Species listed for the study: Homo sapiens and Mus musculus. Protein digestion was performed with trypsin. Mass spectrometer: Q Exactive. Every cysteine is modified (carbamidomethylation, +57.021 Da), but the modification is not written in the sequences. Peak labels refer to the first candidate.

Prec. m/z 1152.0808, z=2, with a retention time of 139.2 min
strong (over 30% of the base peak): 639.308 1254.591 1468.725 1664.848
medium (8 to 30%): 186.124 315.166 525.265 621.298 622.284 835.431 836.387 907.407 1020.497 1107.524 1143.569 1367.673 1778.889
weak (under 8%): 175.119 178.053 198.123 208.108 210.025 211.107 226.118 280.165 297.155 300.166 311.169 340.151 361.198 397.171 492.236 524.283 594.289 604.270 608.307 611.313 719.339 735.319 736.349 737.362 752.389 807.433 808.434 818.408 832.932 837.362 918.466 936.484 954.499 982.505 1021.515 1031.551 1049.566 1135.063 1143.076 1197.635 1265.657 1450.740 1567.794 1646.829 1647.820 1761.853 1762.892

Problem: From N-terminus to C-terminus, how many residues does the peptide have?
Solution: A total of 20 residues.

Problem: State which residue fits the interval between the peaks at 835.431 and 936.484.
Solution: The residue matching the gap of 101.053 is threonine (T), residue mass 101.048.

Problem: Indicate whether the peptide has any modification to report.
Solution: Yes. Reportable: cyclisation to pyroglutamate on the N-terminus.

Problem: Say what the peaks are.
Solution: y1 +R 175.119, y2 +W 361.198, y3 +M 492.236, y5 +NE 735.319, y7 +AT 907.407, y8 +L 1020.497, y9 +S 1107.524, y10 +F 1254.591, y11 +I 1367.673, y12 +T 1468.725, y13 +V 1567.794, y14 +P 1664.848, y14 2+ 832.932, y15 +N 1778.889, y17 2+ +GK 982.505, b2 +(pyro)-QV 211.107, b3 +E 340.151, b4 +G 397.171, b5 +K 525.265, b6 +N 639.308, b8 +PV 835.431, b9 +T 936.484, b10 +I 1049.566, y14-H2O 1646.829, y14-NH3 1647.820, y15-NH3 1761.853, b6-H2O 621.298, b6-NH3 622.284, b7-NH3 719.339, b8-NH3 818.408, b9-H2O 918.466, b10-H2O 1031.551, b12-H2O 1265.657, b14-NH3 1450.740, a6 611.313, a8 807.433, parent-H2O 2+ 1143.076, parent-NH3 2+ 1143.569, int. GK 186.124, int. EGK-H2O 297.155, int. GKN 300.166, int. NPV 311.169, int. EGK 315.166

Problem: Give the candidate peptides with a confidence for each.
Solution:
  (pyro)-QVEGKNPVTIFSLATNEMWR (almost certain)

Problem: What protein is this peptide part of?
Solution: Single-stranded DNA-binding protein, mitochondrial (SSBP1, Q04837, Homo sapiens), residues 47 to 66 (shared; other genes: 1).

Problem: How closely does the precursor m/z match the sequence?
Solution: The deviation from the calculated m/z of 1152.0781 is +2.4 ppm.

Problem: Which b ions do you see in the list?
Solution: b2, b3, b4, b5, b6, b8, b9 and b10.